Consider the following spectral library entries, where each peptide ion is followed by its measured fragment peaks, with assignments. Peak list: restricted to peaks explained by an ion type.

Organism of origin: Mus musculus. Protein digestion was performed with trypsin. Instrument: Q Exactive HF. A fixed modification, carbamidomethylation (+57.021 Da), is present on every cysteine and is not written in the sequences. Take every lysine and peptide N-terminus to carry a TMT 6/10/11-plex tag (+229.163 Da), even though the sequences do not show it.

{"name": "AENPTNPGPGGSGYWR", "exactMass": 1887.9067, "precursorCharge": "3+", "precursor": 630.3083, "masses": [136.076, 155.082, 158.092, 159.092, 175.119, 212.104, 230.170, 273.212, 299.135, 301.207, 313.150, 344.172, 361.198, 402.255, 430.250, 440.209, 516.298, 527.266, 544.293, 581.283, 641.346, 668.315, 714.398, 724.383, 725.337, 742.393, 782.358, 828.440, 856.437, 862.384, 879.411, 936.433, 1033.485], "heights": [8, 14, 4, 12, 21, 7, 60, 13, 3, 27, 4, 7, 4, 12, 48, 7, 20, 8, 100, 4, 6, 5, 7, 11, 9, 7, 29, 4, 10, 4, 25, 18, 18], "ion": ["immonium Y", "internal-PG", "y1-17", "immonium W", "y1", "internal-NP", "tag ion", "a1", "internal-PGGS", "b1", "internal-NPT", "y2-17", "y2", "a2", "b2", "y8^2", "a3", "b3-17", "b3", "y4", "b4", "y5", "a5", "b5-18", "y6", "b5", "y7", "a6", "b6", "y8-17", "y8", "y9", "y10"]}
Estimated probability: 99%